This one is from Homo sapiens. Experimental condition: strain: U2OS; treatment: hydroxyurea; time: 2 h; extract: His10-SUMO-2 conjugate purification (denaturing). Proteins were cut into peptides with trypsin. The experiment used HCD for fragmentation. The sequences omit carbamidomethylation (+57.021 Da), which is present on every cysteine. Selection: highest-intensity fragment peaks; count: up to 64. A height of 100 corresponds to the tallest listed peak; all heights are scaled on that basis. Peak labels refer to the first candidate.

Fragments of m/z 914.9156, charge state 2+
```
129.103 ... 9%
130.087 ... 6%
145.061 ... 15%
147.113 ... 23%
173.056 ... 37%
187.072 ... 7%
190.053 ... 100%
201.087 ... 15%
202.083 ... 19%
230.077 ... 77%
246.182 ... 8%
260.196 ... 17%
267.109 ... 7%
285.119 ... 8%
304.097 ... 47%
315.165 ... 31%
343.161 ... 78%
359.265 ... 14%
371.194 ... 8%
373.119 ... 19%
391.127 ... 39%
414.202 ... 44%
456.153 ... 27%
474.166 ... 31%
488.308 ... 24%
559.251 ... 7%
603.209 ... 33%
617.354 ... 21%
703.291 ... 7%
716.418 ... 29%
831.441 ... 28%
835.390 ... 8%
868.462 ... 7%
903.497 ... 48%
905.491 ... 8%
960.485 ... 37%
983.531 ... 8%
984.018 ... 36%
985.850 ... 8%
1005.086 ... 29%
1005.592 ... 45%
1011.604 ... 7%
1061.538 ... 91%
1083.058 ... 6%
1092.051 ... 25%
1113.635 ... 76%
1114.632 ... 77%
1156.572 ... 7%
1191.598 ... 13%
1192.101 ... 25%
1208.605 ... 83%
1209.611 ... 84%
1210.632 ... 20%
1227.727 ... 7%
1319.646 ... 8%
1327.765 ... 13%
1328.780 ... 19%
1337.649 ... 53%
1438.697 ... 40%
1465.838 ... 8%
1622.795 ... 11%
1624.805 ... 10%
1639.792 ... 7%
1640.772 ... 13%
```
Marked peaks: y1-H2O (129.103), y1-NH3 (130.087), y1 (147.113), b1 (190.053), internal-NS (202.083), y2 (260.196), b2 (304.097), y3 (359.265), b3-H2O (373.119), b3 (391.127), b4-H2O (474.166), y4 (488.308), b5-H2O (603.209), y5 (617.354), y6 (716.418), y7 (831.441), y8 (960.485), y9 (1061.538), y10 (1208.605), y10 13C (1209.611), y11-H2O (1319.646), y11 (1337.649), y12 (1438.697)
Peptide call: (ac)-M(ox)NSTEFTEDVEEVLK
Confidence: 0.99
Share of listed intensity explained: 48% | Bond coverage: 14 of 14 | Species: Homo sapiens | Observed mass: 1827.817 Da | Order not fixed by the main ion series: none